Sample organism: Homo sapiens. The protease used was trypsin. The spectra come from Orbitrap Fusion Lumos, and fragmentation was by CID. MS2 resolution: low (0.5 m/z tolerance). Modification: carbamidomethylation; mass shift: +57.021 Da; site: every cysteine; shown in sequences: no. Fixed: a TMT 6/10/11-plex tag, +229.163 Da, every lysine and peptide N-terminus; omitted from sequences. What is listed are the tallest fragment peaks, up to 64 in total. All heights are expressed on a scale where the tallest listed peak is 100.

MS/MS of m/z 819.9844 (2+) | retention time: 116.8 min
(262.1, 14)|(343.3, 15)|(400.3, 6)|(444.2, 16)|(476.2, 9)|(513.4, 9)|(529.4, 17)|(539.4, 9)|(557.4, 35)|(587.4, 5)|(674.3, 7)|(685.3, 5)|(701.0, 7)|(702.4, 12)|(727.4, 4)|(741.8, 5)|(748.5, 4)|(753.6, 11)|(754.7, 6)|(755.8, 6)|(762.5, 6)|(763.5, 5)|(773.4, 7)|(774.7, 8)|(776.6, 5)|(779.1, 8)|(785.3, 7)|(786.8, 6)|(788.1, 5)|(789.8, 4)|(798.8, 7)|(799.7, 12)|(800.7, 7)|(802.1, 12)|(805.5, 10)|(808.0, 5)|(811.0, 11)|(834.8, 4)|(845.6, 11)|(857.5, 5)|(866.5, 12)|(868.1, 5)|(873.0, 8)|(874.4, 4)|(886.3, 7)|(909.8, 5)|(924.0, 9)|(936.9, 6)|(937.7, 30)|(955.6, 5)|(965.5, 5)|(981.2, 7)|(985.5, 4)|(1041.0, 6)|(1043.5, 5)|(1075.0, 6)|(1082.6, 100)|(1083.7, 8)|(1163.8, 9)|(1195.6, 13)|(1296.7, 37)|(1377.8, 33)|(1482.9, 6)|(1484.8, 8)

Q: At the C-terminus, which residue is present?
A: Arginine [R].

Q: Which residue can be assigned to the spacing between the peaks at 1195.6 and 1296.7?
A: Gap of 101.1 observed, consistent with residue mass 101.0 for threonine (T).

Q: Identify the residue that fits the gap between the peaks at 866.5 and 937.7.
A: Gap of 71.2 observed, consistent with residue mass 71.0 for alanine (A).

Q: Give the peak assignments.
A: 262.1 (y2), 476.2 (y4), 702.4 (y6), 773.4 (y7), 985.5 (y9), 1082.6 (y10), 1195.6 (y11), 1296.7 (y12), 343.3 (b1), 444.2 (b2), 557.4 (b3), 753.6 (b5), 866.5 (b6), 937.7 (b7), 1163.8 (b9), 1377.8 (b11), 685.3 (y6-NH3), 539.4 (b3-H2O), 529.4 (a3), 811.0 (parent-H2O++), 754.7 (b5 isotope), 1083.7 (y10 isotope)

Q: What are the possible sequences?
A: ITLPVLAPEVDSR
How sure: 0.99
Runners-up: -